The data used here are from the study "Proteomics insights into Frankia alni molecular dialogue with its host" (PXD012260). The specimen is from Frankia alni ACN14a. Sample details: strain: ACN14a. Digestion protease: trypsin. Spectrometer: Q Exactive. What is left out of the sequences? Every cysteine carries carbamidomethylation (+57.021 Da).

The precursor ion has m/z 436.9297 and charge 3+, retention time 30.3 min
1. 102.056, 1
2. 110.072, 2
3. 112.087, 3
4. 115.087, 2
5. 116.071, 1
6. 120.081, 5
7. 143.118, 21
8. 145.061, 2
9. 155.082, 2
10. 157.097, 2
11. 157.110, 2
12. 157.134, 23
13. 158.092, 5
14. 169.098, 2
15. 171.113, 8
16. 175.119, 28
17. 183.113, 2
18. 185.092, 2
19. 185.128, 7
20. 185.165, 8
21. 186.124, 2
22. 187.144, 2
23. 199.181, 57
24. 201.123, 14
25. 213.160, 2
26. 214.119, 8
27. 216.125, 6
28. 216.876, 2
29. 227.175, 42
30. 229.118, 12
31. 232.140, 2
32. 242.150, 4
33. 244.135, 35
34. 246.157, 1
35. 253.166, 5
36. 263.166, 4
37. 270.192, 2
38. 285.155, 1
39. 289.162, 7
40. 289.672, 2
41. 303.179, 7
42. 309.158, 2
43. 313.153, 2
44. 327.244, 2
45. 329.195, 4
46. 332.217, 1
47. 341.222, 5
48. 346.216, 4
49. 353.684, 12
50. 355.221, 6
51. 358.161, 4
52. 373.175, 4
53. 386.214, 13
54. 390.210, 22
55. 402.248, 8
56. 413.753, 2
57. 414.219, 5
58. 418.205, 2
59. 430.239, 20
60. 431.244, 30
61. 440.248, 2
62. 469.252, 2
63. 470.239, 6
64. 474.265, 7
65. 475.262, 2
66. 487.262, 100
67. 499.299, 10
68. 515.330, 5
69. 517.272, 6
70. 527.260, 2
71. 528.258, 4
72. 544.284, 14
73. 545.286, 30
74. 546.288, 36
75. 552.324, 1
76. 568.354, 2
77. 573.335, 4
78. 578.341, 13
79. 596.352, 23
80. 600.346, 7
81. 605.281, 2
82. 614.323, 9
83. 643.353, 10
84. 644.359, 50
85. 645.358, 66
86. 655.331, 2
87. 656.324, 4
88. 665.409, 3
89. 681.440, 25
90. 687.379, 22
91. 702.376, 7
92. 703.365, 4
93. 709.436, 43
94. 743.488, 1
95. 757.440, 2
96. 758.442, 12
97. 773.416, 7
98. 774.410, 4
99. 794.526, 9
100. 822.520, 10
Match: LRPGATLLPSGAR
Posterior probability: 99%
Chemical formula: C57H101N19O16
Monoisotopic mass: 1307.7674 Da
Precursor mass error: -0.1 ppm
Share of listed intensity explained: 34%
Cleavages seen: 8 of 12
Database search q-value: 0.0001
Protein match: ATPase (FRAAL2341, Q0RN99)
Peaks accounted for: 112.087 imm(R-17) | 157.110 y1-18 | 158.092 y1-17 | 175.119 y1 | 244.135 y5^2 | 246.157 y2 | 253.166 b2-17 | 270.192 b2 | 289.672 b6-18^2 | 303.179 y3 | 313.153 PSGA internal | 346.216 b7-18^2 | 355.221 b7^2 | 390.210 y4 | 440.248 PGATL internal | 469.252 y5-18 | 470.239 y5-17 | 487.262 y5 | 568.354 a6 | 578.341 b6-18 | 596.352 b6 | 600.346 y6 | 681.440 a7 | 709.436 b7 | 794.526 a8 | 822.520 b8